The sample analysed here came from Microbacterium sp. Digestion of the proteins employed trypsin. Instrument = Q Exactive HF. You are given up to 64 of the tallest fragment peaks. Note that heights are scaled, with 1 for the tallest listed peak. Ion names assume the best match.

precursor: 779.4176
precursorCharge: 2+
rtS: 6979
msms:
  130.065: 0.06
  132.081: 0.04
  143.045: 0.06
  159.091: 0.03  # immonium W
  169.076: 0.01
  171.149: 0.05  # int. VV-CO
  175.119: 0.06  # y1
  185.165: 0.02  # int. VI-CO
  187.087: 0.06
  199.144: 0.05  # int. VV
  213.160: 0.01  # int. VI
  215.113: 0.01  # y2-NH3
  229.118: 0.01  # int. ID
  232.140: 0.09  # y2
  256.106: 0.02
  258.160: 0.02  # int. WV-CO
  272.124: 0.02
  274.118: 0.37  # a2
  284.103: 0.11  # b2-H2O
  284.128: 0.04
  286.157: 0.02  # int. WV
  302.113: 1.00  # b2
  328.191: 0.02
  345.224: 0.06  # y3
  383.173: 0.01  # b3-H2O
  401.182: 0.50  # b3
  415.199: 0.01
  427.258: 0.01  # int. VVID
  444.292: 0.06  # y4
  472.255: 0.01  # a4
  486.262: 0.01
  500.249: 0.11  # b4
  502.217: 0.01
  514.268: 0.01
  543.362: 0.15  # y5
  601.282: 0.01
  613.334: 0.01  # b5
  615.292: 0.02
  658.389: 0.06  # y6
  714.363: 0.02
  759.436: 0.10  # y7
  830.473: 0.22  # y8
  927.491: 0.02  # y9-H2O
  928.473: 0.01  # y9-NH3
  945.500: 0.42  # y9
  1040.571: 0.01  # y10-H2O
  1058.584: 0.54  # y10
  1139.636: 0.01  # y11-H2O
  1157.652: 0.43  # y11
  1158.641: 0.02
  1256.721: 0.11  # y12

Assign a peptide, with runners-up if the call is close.
  DWVVIDATDVVLGR	0.99